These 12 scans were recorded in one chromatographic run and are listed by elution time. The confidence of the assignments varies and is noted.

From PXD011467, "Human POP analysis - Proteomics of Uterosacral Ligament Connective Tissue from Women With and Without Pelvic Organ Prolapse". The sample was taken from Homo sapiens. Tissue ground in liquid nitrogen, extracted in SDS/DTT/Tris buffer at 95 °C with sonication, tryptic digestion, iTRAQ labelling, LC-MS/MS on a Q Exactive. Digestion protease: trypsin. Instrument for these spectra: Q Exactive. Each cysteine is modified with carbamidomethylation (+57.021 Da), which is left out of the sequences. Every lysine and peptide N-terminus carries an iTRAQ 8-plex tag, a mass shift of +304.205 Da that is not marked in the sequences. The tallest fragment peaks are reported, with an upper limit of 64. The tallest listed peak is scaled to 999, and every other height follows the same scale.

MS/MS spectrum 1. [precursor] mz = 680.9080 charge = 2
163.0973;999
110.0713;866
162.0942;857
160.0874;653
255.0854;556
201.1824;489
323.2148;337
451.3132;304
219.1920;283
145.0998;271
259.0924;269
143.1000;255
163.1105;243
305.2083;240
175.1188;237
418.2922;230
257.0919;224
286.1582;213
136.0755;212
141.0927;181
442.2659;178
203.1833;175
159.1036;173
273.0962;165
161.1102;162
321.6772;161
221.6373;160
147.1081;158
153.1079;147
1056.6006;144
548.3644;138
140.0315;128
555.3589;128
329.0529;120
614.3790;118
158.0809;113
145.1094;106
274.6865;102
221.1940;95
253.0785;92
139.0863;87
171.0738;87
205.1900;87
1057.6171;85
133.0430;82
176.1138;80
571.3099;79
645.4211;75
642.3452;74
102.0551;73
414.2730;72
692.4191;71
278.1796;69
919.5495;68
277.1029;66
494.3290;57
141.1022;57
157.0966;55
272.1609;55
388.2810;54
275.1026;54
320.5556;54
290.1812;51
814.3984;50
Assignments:
m/z 175.1188: y1+ +R
m/z 555.3589: y5+
m/z 278.1796: y5++
m/z 692.4191: y6+ +H
m/z 919.5495: y8+ +QV
m/z 442.2659: b1+ +H
m/z 1056.6006: b7-NH3+
m/z 414.2730: a1+
m/z 110.0713: H immonium
Shortlist:
* HQVHGPLLR (45%)

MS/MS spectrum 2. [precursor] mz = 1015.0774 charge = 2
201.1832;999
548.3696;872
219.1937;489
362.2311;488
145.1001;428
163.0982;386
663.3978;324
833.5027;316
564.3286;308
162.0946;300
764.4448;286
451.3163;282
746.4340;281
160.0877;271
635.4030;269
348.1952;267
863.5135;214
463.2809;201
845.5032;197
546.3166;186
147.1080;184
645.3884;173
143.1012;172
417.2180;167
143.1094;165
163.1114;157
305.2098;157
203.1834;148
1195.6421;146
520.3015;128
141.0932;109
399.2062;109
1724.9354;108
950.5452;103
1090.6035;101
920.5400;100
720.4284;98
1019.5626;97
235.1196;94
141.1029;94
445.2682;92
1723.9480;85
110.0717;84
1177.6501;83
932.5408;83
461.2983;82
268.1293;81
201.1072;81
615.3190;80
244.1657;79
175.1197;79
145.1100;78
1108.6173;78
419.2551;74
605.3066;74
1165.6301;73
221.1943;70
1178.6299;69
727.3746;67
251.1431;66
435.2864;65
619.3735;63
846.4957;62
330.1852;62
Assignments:
m/z 451.3163: y1+ +K
m/z 548.3696: y2+ +P
m/z 635.4030: y3+ +S
m/z 833.5027: y5+ +PT
m/z 920.5400: y6+ +S
m/z 1165.6301: y9+ +SSA
m/z 362.2311: b1+ +G
m/z 463.2809: b2+ +T
m/z 564.3286: b3+ +T
m/z 663.3978: b4+ +V
m/z 764.4448: b5+ +T
m/z 863.5135: b6+ +V
m/z 950.5452: b7+ +S
m/z 1108.6173: b9+ +SA
m/z 1195.6421: b10+ +S
m/z 445.2682: b2-H2O+
m/z 546.3166: b3-H2O+
m/z 645.3884: b4-H2O+
m/z 746.4340: b5-H2O+
m/z 845.5032: b6-H2O+
m/z 932.5408: b7-H2O+
m/z 1019.5626: b8-H2O+
m/z 1090.6035: b9-H2O+
m/z 435.2864: a2+
m/z 305.2098: cleaved tag
Shortlist:
* GTTVTVSSASPTSPK isolated at M+1 (99%)
Molecular formula: C73[13C]14H150N22[15N]2O30; Theoretical neutral mass: 2027.1360 Da; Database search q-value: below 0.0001; Protein match: Immunoglobulin alpha-2 heavy chain (P0DOX2)

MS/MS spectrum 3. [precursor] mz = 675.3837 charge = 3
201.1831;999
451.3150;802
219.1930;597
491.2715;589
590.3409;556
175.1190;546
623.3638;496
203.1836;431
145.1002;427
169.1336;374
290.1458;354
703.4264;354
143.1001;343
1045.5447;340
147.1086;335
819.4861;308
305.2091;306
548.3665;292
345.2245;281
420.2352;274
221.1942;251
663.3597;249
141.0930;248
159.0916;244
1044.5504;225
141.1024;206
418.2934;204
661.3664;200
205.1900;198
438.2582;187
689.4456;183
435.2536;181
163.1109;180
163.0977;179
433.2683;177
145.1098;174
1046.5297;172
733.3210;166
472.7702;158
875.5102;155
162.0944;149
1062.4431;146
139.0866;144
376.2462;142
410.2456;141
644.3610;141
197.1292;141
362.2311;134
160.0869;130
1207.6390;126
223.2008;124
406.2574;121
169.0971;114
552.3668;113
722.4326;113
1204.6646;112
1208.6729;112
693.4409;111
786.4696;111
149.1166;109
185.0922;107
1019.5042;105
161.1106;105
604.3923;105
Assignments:
m/z 451.3150: y1+ +K
m/z 623.3638: y3+ +GD
m/z 722.4326: y4+ +V
m/z 819.4861: y5+ +P
m/z 410.2456: y5++
m/z 376.2462: b1+ +A
m/z 491.2715: b2+ +D
m/z 590.3409: b3+ +V
m/z 703.4264: b4+ +L
m/z 1044.5504: y8-NH3+
m/z 786.4696: b5-H2O+
m/z 305.2091: cleaved tag
m/z 1045.5447: y8-NH3+ M+1
Shortlist:
* ADVLTTGAGNPVGDK isolated at M+1 (95%)
Molecular formula: C73[13C]14H147N23[15N]2O29; Theoretical neutral mass: 2022.1207 Da; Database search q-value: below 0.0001; Protein match: Catalase (CAT, P04040)

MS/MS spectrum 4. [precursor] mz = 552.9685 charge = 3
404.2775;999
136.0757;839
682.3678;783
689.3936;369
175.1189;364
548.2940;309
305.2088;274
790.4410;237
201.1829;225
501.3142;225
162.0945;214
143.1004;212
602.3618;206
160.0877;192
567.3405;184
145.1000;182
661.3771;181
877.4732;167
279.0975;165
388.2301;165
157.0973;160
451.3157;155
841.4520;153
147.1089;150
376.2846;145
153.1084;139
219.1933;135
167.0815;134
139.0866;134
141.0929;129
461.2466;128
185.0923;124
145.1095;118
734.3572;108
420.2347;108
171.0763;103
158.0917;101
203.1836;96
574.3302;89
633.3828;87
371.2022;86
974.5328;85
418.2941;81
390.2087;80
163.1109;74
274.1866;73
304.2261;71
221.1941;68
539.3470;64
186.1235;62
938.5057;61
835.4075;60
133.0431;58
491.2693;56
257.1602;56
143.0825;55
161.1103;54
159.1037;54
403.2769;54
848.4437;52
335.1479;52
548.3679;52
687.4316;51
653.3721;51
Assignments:
m/z 175.1189: y1+ +R
m/z 274.1866: y2+ +V
m/z 388.2301: y3+ +N
m/z 501.3142: y4+ +L
m/z 602.3618: y5+ +T
m/z 689.3936: y6+ +S
m/z 790.4410: y7+ +T
m/z 877.4732: y8+ +S
m/z 974.5328: y9+ +P
m/z 404.2775: b1+ +V
m/z 567.3405: b2+ +Y
m/z 682.3678: b3+ +D
m/z 158.0917: y1-NH3+
m/z 257.1602: y2-NH3+
m/z 371.2022: y3-NH3+
m/z 848.4437: b5-H2O+
m/z 376.2846: a1+
m/z 539.3470: a2+
m/z 157.0973: internal PS-CO
m/z 167.0815: internal PS-H2O
m/z 185.0923: internal PS
m/z 279.0975: internal YD
m/z 136.0757: Y immonium
Shortlist:
* VYDPSTSTLNVR isolated at M+1 (99%)
Molecular formula: C65[13C]7H118N19[15N]O24; Theoretical neutral mass: 1654.8833 Da; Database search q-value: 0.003; Protein match: Collagen alpha-1(XII) chain (COL12A1, Q99715)

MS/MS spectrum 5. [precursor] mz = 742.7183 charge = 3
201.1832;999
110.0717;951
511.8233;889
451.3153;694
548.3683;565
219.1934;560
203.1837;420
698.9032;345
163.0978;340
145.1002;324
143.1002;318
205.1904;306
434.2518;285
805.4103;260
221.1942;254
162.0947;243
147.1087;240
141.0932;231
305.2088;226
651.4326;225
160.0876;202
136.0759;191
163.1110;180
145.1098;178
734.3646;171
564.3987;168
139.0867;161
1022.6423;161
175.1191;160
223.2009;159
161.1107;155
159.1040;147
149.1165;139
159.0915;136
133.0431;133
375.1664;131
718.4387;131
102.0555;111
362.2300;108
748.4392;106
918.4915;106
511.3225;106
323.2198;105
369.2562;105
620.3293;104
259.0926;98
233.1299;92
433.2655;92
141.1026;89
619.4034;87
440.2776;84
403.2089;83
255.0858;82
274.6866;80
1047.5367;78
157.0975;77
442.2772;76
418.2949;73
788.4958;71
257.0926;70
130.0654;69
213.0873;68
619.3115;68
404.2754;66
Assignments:
m/z 451.3153: y1+ +K
m/z 564.3987: y2+ +L
m/z 651.4326: y3+ +S
m/z 788.4958: y4+ +H
m/z 434.2518: b1+ +E
m/z 620.3293: b2+ +W
m/z 734.3646: b3+ +N
m/z 805.4103: b4+ +A
m/z 918.4915: b5+ +L
m/z 1047.5367: b6+ +E
m/z 102.0555: E immonium
m/z 110.0717: H immonium
m/z 133.0431: C(cam) immonium
m/z 159.0915: W immonium
m/z 305.2088: cleaved tag
Shortlist:
* EWNALETECHSLK isolated at M+1 (99%)
Molecular formula: C83[13C]14H153N25[15N]2O30S; Theoretical neutral mass: 2224.1408 Da; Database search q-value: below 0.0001; Protein match: Sarcolemmal membrane-associated protein (SLMAP, Q14BN4)

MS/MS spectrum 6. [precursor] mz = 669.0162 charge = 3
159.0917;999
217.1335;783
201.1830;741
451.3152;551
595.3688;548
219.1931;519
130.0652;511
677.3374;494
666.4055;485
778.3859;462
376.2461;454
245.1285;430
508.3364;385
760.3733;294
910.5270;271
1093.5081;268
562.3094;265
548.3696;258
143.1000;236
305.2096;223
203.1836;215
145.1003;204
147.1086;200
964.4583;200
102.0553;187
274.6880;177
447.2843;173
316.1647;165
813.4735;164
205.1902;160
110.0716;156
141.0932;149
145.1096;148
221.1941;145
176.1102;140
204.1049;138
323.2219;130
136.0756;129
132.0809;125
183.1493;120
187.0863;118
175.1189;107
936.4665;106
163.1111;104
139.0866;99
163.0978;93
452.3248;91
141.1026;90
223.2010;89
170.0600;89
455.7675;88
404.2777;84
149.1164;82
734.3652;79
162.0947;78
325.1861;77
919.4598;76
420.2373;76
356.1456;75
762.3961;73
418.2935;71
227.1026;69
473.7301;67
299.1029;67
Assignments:
m/z 451.3152: y1+ +K
m/z 508.3364: y2+ +G
m/z 595.3688: y3+ +S
m/z 666.4055: y4+ +A
m/z 813.4735: y5+ +F
m/z 910.5270: y6+ +P
m/z 455.7675: y6++
m/z 376.2461: b1+ +A
m/z 447.2843: b2+ +A
m/z 562.3094: b3+ +D
m/z 677.3374: b4+ +D
m/z 778.3859: b5+ +T
m/z 964.4583: b6+ +W
m/z 1093.5081: b7+ +E
m/z 760.3733: b5-H2O+
m/z 936.4665: a6+
m/z 217.1335: internal PF-CO
m/z 227.1026: internal EP
m/z 245.1285: internal PF
m/z 316.1647: internal PFA
m/z 102.0553: E immonium
m/z 159.0917: W immonium
m/z 305.2096: cleaved tag
Shortlist:
* AADDTWEPFASGK isolated at M+2 (99%)
Molecular formula: C76[13C]14H135N21[15N]2O28; Theoretical neutral mass: 2002.0257 Da; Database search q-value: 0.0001; Protein match: Transthyretin (TTR, P02766)

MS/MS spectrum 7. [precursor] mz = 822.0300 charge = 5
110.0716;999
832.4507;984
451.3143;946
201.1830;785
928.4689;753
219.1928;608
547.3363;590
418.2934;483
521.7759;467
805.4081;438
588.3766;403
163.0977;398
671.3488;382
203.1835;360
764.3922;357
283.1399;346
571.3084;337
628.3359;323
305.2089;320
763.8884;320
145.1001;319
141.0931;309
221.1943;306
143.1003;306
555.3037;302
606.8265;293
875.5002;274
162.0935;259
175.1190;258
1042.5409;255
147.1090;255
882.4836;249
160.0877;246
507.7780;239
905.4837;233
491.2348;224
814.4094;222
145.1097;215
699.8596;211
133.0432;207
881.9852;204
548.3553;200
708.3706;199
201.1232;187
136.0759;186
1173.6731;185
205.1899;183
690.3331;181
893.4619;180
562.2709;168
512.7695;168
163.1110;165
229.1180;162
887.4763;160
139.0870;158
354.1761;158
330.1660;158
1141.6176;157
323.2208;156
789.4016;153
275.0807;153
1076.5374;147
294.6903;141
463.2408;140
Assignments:
m/z 451.3143: y1+ +K
m/z 588.3766: y2+ +H
m/z 294.6903: y2++
m/z 875.5002: y4+ +TW
m/z 1173.6731: y7+ +AQV
m/z 832.4507: y12++
m/z 555.3037: y12+++
m/z 881.9852: y13++ +V
m/z 418.2934: b1+ +I
m/z 547.3363: b2+ +E
m/z 905.4837: b6+
m/z 1042.5409: b7+ +H
m/z 521.7759: b7++
m/z 1141.6176: b8+ +V
m/z 571.3084: b8++
m/z 606.8265: b9++ +A
m/z 671.3488: b10++ +E
m/z 699.8596: b11++ +G
m/z 763.8884: b12++ +Q
m/z 814.4094: b13++ +T
m/z 928.4689: b15++ +LD
m/z 887.4763: b6-H2O+
m/z 512.7695: b7-H2O++
m/z 805.4081: b13-H2O++
m/z 201.1232: internal VT
m/z 229.1180: internal LD
m/z 275.0807: internal NC
m/z 283.1399: internal PGQ
m/z 330.1660: internal TLD
m/z 354.1761: internal PGQA
m/z 491.2348: internal PGQAH
m/z 562.2709: internal PGQAHA
m/z 110.0716: H immonium
m/z 133.0432: C(cam) immonium
m/z 305.2089: cleaved tag
m/z 764.3922: b12++ M+1
m/z 882.4836: y13++ M+1
Shortlist:
* IEPSSSHVAEGQTLDLNCVVPGQAHAQVTWHK isolated at M+2 (95%)
Molecular formula: C165[13C]14H283N51[15N]2O55S; Theoretical neutral mass: 4103.1108 Da; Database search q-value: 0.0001; Protein match: Basement membrane-specific heparan sulfate proteoglycan core protein (HSPG2, P98160)

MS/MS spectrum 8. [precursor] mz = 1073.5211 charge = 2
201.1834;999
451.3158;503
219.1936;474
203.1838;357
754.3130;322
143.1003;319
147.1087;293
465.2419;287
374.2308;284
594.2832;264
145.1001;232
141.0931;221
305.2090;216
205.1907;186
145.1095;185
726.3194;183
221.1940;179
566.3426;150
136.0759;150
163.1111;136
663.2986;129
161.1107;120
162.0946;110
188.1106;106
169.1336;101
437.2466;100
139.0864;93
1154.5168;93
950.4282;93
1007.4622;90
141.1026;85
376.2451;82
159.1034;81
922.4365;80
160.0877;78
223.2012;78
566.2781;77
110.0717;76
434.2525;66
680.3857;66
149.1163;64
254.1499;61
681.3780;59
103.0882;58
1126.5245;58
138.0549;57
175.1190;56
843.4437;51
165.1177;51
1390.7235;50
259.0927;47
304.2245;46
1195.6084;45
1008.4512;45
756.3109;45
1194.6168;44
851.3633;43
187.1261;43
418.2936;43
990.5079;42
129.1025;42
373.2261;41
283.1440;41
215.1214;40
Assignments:
m/z 451.3158: y1+ +K
m/z 566.3426: y2+ +D
m/z 680.3857: y3+ +N
m/z 843.4437: y4+ +Y
m/z 990.5079: y5+ +F
m/z 1194.6168: y7+ +GF
m/z 1390.7235: y9+ +PV
m/z 465.2419: b1+ +C
m/z 594.2832: b2+ +E
m/z 754.3130: b3+ +C
m/z 851.3633: b4+ +P
m/z 950.4282: b5+ +V
m/z 1007.4622: b6+ +G
m/z 1154.5168: b7+ +F
m/z 437.2466: a1+
m/z 726.3194: a3+
m/z 922.4365: a5+
m/z 1126.5245: a7+
m/z 254.1499: internal PVG
m/z 136.0759: Y immonium
m/z 305.2090: cleaved tag
Shortlist:
* CECPVGFFYNDK isolated at M+2 (99%)
Molecular formula: C82[13C]14H142N22[15N]2O27S2; Theoretical neutral mass: 2143.0328 Da; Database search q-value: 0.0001; Protein match: Fibrillin-1 (FBN1, P35555)

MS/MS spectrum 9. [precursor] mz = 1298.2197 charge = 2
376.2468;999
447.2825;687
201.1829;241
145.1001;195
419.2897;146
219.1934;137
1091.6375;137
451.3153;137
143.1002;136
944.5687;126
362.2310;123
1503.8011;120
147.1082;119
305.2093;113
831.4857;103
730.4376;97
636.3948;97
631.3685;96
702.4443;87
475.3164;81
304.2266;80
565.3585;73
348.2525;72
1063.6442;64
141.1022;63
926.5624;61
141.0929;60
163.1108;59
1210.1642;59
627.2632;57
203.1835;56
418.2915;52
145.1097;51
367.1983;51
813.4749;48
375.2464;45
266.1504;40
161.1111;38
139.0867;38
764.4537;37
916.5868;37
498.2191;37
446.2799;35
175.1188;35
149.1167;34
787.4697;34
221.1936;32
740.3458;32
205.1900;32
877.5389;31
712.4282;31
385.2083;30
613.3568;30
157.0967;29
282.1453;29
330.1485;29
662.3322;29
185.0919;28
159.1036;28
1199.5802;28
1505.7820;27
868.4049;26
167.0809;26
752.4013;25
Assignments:
m/z 451.3153: y1+ +K
m/z 565.3585: y2+ +N
m/z 636.3948: y3+ +A
m/z 764.4537: y4+ +Q
m/z 877.5389: y5+ +L
m/z 1503.8011: y11+
m/z 752.4013: y11++
m/z 376.2468: b1+ +A
m/z 447.2825: b2+ +A
m/z 631.3685: b4+ +PS
m/z 730.4376: b5+ +V
m/z 831.4857: b6+ +T
m/z 944.5687: b7+ +L
m/z 1091.6375: b8+ +F
m/z 613.3568: b4-H2O+
m/z 712.4282: b5-H2O+
m/z 813.4749: b6-H2O+
m/z 926.5624: b7-H2O+
m/z 348.2525: a1+
m/z 419.2897: a2+
m/z 702.4443: a5+
m/z 1063.6442: a8+
m/z 157.0967: internal PS-CO
m/z 167.0809: internal PS-H2O
m/z 185.0919: internal PS
m/z 282.1453: internal PPS
m/z 385.2083: internal PSVT
m/z 498.2191: internal PPSSE
m/z 627.2632: internal PPSSEE
m/z 305.2093: cleaved tag
Shortlist:
* AAPSVTLFPPSSEELQANK isolated at M+1 (99%)
Molecular formula: C102[13C]14H188N28[15N]2O36; Theoretical neutral mass: 2593.4213 Da; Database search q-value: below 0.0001

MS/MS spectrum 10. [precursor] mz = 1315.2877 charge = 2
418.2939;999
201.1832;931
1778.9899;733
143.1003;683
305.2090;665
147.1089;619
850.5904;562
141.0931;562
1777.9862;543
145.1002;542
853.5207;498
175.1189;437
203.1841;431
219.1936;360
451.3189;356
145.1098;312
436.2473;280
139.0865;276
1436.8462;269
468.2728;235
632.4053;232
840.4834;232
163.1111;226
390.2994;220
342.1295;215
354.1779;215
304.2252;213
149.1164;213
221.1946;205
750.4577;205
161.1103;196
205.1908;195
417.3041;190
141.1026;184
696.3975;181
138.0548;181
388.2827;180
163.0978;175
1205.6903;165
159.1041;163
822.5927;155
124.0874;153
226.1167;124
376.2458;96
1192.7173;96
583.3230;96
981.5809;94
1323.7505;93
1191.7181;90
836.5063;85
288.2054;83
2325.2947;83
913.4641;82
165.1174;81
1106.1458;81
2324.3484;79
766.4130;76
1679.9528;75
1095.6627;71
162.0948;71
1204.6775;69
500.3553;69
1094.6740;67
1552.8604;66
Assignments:
m/z 175.1189: y1+ +R
m/z 288.2054: y2+ +L
m/z 500.3553: y4+ +LV
m/z 853.5207: y7+ +PQQ
m/z 981.5809: y8+ +Q
m/z 1094.6740: y9+ +I
m/z 1323.7505: y11+ +TQ
m/z 1436.8462: y12+ +I
m/z 1777.9862: y15+ +PED
m/z 418.2939: b1+ +L
m/z 850.5904: b2+ +K
m/z 1191.7181: b5+ +PED
m/z 836.5063: y7-NH3+
m/z 1205.6903: y10-NH3+
m/z 390.2994: a1+
m/z 822.5927: a2+
m/z 342.1295: internal PED
m/z 354.1779: internal QPQ
m/z 1192.7173: b5+ M+1
m/z 1778.9899: y15+ M+1
Shortlist:
* LKPEDITQIQPQQLVLR isolated at M+2 (99%)
Molecular formula: C104[13C]14H203N31[15N]2O33; Theoretical neutral mass: 2626.5631 Da; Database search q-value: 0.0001; Protein match: Integrin beta-1 (ITGB1, P05556)

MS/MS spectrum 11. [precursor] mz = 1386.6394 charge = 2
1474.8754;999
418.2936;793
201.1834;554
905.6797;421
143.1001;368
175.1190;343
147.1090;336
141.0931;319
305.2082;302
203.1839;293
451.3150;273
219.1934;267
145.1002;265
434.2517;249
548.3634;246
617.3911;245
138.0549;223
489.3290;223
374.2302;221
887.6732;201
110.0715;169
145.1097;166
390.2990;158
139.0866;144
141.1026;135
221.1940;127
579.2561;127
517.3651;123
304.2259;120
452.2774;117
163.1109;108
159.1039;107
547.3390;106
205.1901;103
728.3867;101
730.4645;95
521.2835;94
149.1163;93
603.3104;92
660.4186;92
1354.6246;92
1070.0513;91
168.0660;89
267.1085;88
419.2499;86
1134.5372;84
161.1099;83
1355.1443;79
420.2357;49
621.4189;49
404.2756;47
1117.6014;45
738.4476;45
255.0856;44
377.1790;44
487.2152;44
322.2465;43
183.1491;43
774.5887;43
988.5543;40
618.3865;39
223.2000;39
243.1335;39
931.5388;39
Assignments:
m/z 175.1190: y1+ +R
m/z 377.1790: y3+ +SD
m/z 579.2561: y5+ +AM
m/z 418.2936: b1+ +I
m/z 489.3290: b2+ +A
m/z 617.3911: b3+ +Q
m/z 730.4645: b4+ +L
m/z 988.5543: b6+ +EE
m/z 1117.6014: b7+ +E
m/z 390.2990: a1+
Shortlist:
* IAQLEEELEEEQGNM(ox)EAMSDR isolated at M+1 (75%)

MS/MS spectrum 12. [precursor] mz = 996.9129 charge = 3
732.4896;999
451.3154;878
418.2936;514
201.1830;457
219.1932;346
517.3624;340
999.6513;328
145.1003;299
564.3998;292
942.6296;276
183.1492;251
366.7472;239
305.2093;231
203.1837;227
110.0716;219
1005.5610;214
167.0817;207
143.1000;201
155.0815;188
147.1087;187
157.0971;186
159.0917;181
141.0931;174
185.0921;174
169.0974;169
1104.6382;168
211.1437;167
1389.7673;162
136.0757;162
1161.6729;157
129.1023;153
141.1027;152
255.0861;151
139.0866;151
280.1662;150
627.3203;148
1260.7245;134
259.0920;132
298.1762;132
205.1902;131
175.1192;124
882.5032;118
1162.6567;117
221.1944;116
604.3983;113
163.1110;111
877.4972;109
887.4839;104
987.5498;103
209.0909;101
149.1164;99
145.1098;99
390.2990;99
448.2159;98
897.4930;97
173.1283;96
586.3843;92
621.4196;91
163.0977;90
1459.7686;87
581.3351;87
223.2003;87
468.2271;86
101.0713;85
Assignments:
m/z 451.3154: y1+ +K
m/z 564.3998: y2+ +I
m/z 732.4896: y4+ +PA
m/z 366.7472: y4++
m/z 942.6296: y6+ +PI
m/z 999.6513: y7+ +G
m/z 418.2936: b1+ +I
m/z 517.3624: b2+ +V
m/z 604.3983: b3+ +S
m/z 877.4972: b5+ +WS
m/z 1005.5610: b6+ +Q
m/z 1104.6382: b7+ +V
m/z 1161.6729: b8+ +G
m/z 1260.7245: b9+ +V
m/z 1389.7673: b10+ +E
m/z 586.3843: b3-H2O+
m/z 987.5498: b6-H2O+
m/z 390.2990: a1+
m/z 129.1023: internal VG-CO
m/z 141.1027: internal PA-CO
m/z 155.0815: internal GP
m/z 157.0971: internal VG
m/z 167.0817: internal PS-H2O
m/z 169.0974: internal PA
m/z 183.1492: internal PI-CO
m/z 185.0921: internal PS
m/z 211.1437: internal PI
m/z 280.1662: internal PSI-H2O
m/z 298.1762: internal PSI
m/z 101.0713: Q immonium
m/z 159.0917: W immonium
m/z 305.2093: cleaved tag
Shortlist:
* IVSWSQVGVEPSIMGIGPIPAIK isolated at M+2 (99%)
Molecular formula: C124[13C]14H228N32[15N]2O36S; Theoretical neutral mass: 2985.7187 Da; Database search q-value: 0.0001; Protein match: Acetyl-CoA acetyltransferase, cytosolic (ACAT2, Q9BWD1)